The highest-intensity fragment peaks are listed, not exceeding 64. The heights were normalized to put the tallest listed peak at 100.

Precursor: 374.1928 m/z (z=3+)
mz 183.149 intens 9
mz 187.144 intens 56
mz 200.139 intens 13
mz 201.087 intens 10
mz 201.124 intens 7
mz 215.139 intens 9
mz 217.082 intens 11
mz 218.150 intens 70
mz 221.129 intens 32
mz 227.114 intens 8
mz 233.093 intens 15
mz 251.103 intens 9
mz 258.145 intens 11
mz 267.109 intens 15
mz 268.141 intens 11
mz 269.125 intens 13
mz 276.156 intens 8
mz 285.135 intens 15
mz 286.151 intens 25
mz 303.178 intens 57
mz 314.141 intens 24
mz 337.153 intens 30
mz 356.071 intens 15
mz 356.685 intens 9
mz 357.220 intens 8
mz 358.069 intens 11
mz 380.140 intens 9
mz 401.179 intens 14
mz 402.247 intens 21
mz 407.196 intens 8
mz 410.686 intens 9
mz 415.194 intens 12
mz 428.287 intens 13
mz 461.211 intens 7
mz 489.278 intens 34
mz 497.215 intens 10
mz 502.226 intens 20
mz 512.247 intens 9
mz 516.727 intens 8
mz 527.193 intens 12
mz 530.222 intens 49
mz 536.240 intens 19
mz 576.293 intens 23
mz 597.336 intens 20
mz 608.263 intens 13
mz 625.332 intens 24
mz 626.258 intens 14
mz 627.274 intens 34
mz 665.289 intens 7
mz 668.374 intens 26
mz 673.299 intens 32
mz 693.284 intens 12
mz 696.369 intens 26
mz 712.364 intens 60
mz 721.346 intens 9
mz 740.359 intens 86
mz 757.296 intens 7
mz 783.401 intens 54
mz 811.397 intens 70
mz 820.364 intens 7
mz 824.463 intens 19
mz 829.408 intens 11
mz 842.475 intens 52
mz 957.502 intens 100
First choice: YDEREPLAK
Estimated confidence: 99%
Next best: none in contention
Chemical formula: C49H77N13O17
Theoretical neutral mass: 1119.5560 Da
Error: +0.5 ppm
Backbone bonds with an ion: 5 of 8
Protein match: Intermembrane lipid transfer protein VPS13 (VPS13, Q07878)
Protein positions: 2082-2090
Residues whose order the peaks leave open: R4-E5, P6-L7, A8-K9
Explained peaks: 200.139 -> y2-H2O | 201.124 -> y2-NH3 | 218.150 -> y2 | 251.103 -> a2 | 357.220 -> y6++ | 401.179 -> DER internal | 415.194 -> ERE internal | 428.287 -> y4 | 512.247 -> EREP internal | 530.222 -> DERE internal | 665.289 -> a5 | 693.284 -> b5 | 824.463 -> y7-H2O | 842.475 -> y7 | 957.502 -> y8

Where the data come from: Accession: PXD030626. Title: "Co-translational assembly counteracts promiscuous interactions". Species sampled: Saccharomyces cerevisiae. Experimental condition: material: affinity pull-down eluate. The digestion used trypsin. The mass spectrometer used for acquisition was Orbitrap Fusion Lumos. Fragment peaks have been charge-reduced to 1+ wherever their charge could be determined.